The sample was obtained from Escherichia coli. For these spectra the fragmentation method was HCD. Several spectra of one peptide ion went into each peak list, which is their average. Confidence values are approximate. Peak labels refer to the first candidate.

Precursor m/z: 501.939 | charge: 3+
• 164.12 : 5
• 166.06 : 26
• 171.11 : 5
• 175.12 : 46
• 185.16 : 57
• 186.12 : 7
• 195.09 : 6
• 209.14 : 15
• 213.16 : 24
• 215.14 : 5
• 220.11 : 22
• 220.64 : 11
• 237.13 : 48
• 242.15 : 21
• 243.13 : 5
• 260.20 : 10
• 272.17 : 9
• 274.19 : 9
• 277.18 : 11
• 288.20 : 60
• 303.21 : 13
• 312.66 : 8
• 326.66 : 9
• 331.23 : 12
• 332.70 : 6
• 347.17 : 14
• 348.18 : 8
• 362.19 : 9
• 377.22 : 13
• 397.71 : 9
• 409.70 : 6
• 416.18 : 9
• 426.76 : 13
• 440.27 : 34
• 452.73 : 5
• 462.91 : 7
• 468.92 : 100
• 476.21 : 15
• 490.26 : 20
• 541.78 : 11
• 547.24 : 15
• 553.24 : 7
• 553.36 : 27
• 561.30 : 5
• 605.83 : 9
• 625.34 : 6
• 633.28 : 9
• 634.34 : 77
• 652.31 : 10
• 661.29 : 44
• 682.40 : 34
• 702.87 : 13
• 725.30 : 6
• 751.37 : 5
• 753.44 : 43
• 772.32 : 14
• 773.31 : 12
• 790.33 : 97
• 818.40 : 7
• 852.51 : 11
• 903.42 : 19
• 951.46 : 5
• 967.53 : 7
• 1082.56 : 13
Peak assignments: 175.12 y1 +R, 303.21 y2 +K, 440.27 y3 +H, 220.64 y3^2, 553.36 y4 +L, 277.18 y4^2, 682.40 y5 +E, 753.44 y6 +A, 377.22 y6^2, 852.51 y7 +V, 426.76 y7^2, 967.53 y8 +D, 1082.56 y9 +D, 541.78 y9^2, 605.83 y10^2 +K, 634.34 y11^2 +G, 702.87 y12^2 +H, 468.92 y12^3, 237.13 b2 +VH, 652.31 b6, 326.66 b6^2, 751.37 b7 +V, 951.46 b9 +AE, 332.70 y5-H2O^2, 625.34 y11-H2O^2, 209.14 a2, 171.11 int. VA, 186.12 int. GK, 195.09 int. HG, 215.14 int. EL-CO, 243.13 int. EL, 416.18 int. GKDD
Top candidate: VHGKDDVAELHKR, 0.99
PTMs: none
Chemical formula: C64H106N22O20
Explained intensity: 52%
Bond coverage: 12 of 12
From protein: 5-methyltetrahydropteroyltriglutamate--homocysteine methyltransferase (metE, P25665)
Protein positions: 267-279
Protein's organism: Escherichia coli